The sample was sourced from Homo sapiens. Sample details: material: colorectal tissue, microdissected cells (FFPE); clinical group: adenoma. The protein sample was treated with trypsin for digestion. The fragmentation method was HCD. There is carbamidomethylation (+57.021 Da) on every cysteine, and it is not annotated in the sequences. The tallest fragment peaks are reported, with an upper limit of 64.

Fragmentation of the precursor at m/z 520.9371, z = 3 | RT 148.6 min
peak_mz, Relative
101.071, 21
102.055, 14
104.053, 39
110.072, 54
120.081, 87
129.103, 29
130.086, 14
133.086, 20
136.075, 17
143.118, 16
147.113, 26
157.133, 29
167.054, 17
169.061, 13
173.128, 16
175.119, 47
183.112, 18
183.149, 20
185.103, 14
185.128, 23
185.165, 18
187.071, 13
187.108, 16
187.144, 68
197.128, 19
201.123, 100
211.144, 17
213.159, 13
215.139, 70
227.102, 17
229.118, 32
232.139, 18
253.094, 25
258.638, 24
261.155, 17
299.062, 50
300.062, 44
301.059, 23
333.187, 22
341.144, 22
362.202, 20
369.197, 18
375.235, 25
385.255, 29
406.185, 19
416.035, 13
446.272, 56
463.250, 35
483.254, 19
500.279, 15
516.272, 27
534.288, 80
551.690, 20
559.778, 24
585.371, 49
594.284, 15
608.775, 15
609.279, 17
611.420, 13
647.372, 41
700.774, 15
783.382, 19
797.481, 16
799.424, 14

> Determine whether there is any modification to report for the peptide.
No, nothing to report.

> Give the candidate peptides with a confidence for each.
TLIDPENMLATTNK
Chance of being right: 99%

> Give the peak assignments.
- 147.113: y1
- 261.155: y2
- 362.202: y3
- 463.250: y4
- 534.288: y5
- 647.372: y6
- 559.778: y10++
- 215.139: b2
- 783.382: b7
- 129.103: y1-H2O
- 130.086: y1-NH3
- 516.272: y5-H2O
- 258.638: y5-H2O++
- 608.775: y11-NH3++
- 197.128: b2-H2O
- 187.144: a2
- 341.144: int(PEN)
- 102.055: imm E
- 104.053: imm M
- 609.279: y11-NH3++ isotope

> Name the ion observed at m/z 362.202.
Assignment for m/z 362.202: y3, i.e. the last 3 residues (TNK), charge 1+.

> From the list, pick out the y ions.
y1, y2, y3, y4, y5, y6 and y10.

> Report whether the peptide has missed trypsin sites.
No, none.